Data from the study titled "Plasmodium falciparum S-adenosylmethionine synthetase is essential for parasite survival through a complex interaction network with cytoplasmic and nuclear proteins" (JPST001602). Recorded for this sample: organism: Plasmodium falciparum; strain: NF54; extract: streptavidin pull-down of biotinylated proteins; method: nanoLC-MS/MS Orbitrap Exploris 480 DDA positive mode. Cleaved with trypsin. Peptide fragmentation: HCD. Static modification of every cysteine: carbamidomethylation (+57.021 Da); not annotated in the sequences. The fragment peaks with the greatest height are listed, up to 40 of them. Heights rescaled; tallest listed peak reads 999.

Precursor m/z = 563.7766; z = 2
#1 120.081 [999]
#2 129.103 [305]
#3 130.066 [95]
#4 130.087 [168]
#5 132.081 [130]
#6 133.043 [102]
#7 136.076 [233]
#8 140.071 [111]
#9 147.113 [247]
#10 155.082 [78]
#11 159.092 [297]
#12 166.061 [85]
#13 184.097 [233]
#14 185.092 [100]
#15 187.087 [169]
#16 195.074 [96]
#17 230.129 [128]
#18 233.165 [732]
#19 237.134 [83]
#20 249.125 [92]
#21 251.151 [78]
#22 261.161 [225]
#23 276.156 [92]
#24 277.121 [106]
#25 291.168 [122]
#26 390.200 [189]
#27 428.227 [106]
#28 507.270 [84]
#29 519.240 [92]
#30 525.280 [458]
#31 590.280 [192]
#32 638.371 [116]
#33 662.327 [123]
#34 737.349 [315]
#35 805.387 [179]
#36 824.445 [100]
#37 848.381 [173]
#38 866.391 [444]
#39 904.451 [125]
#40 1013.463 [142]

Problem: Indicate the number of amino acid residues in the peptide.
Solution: A total of 9 residues.

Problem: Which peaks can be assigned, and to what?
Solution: 147.113 = y1 +K; 276.156 = y2 +E; 519.240 = y4 +EN; 590.280 = y5 +A; 866.391 = y7 +EF; 1013.463 = y8 +F; 261.161 = b2 +LF; 390.200 = b3 +E; 737.349 = b6 +FAE; 129.103 = y1-H2O; 130.087 = y1-NH3; 848.381 = y7-H2O; 233.165 = a2; 249.125 = FE-CO internal; 277.121 = FE internal; 120.081 = imm. F

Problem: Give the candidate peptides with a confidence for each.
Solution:
#1 LFEFAENEK (0.99)
Likely co-fragmented peptide: ETSPGSCFWLPHGSK (3+), giving 291.168 = y3; 428.227 = y4; 525.280 = y5; 824.445 = y7